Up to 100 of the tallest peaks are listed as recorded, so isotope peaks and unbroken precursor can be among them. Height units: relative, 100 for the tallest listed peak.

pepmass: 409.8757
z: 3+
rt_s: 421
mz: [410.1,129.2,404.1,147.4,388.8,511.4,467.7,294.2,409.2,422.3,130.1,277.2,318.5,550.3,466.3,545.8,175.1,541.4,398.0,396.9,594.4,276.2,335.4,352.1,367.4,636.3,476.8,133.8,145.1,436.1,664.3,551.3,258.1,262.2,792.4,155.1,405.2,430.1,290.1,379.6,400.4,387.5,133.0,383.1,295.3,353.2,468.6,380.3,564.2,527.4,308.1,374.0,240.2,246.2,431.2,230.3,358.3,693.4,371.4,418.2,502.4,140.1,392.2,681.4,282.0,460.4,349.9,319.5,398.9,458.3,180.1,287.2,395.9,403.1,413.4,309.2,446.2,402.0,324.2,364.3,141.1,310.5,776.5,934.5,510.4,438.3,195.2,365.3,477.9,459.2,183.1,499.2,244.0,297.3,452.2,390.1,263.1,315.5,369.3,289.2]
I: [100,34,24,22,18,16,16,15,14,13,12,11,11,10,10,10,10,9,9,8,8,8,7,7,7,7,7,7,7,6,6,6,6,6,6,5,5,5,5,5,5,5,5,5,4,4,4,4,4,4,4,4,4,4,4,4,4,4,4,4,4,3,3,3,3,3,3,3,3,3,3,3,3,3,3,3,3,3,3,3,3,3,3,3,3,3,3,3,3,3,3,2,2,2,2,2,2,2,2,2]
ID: HRPC(cam)LKC(cam)EK, confident
Modified residues: carbamidomethylation on C4 and carbamidomethylation on C7; Formula: C50H86N18O14S2; Monoisotopic mass: 1226.6012 Da; Precursor mass error: +3.3 ppm; Cleavages seen: 6 of 8; Protein: Cysteine-rich protein 1 (CRIP1, A0A1D8BBG5); Organism: Sus scrofa; Neutral mass: 1226.605 Da
Peaks accounted for: 129.2 -> y1-H2O; 147.4 -> y1; 277.2 -> b2-NH3; 294.2 -> b2; 318.5 -> b7+++; 396.9 -> b6++; 404.1 -> parent-H2O+++; 436.1 -> y3; 467.7 -> y7++; 476.8 -> b7++; 541.4 -> b8++; 545.8 -> y8++; 564.2 -> y4; 664.3 -> b5; 792.4 -> b6; 934.5 -> y7

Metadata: Taxonomy: Sus scrofa domesticus. The sample: strain: Duroc; material: seminal plasma extracellular vesicles; method: nano-LC C18, Orbitrap Fusion Lumos, positive mode, data-dependent acquisition. Enzymatic digestion was performed using trypsin. Fragmentation used: HCD. Fragment m/z values are accurate only to about 0.5.